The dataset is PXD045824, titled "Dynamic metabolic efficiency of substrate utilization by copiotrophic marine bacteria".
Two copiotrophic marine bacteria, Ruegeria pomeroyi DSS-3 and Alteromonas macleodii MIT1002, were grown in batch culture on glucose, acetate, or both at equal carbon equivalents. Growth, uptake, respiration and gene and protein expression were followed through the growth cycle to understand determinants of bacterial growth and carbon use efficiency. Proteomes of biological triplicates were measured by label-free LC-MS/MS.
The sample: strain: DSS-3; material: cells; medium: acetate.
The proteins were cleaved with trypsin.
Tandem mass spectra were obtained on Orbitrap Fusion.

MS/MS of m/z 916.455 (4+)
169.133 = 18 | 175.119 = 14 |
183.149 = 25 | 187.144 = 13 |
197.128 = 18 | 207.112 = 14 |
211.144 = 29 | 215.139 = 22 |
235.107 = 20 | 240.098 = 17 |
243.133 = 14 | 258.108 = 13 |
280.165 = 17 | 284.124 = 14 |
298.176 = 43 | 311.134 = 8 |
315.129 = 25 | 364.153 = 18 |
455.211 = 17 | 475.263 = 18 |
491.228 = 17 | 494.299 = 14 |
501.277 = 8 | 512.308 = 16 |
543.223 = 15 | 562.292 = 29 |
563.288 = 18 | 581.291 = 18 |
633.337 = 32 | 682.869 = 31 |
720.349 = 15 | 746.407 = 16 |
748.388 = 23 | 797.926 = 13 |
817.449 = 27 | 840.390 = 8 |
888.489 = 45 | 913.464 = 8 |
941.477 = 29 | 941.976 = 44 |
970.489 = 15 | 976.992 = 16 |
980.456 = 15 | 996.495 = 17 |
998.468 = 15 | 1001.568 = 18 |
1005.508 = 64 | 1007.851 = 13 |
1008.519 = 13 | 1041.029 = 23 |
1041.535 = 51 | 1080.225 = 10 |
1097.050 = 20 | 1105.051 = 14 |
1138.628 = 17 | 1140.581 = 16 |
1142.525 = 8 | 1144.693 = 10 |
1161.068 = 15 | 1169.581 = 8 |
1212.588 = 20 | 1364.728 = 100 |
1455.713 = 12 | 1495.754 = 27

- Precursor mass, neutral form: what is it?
  Neutral mass = 4 × (m/z − 1.00728) = 3661.791 Da.

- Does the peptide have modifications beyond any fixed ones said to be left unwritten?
  No, none.

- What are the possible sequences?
  LTPLSPADMQSALEQAGAGTEVMPEHLAALASGSVGR (confidence 0.99)

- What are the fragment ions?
  175.119 (y1) | 183.149 (int(PL-CO)) | 187.144 (a2) | 197.128 (b2-H2O) | 211.144 (int(PL)) | 215.139 (b2) | 240.098 (int(EQ-H2O)) | 243.133 (int(LE)) | 258.108 (int(EQ)) | 280.165 (int(PLS-H2O)) | 284.124 (int(PAD)) | 298.176 (int(PLS)) | 475.263 (y5) | 494.299 (b5-H2O) | 512.308 (b5) | 543.223 (int(PADMQ)) | 562.292 (y6) | 581.291 (int(PLSPAD)) | 633.337 (y7) | 682.869 (y14 2+) | 746.407 (y8) | 748.388 (y15 2+) | 797.926 (y16 2+) | 817.449 (y9) | 888.489 (y10) | 941.477 (y19 2+) | 941.976 (y19 2+ isotope) | 976.992 (y20 2+) | 996.495 (y21-H2O 2+) | 1001.568 (y11) | 1005.508 (y21 2+) | 1041.029 (y22 2+) | 1041.535 (y22 2+ isotope) | 1105.051 (y23 2+) | 1138.628 (y12) | 1161.068 (y24-NH3 2+) | 1169.581 (y24 2+) | 1212.588 (b12) | 1364.728 (y14) | 1495.754 (y15)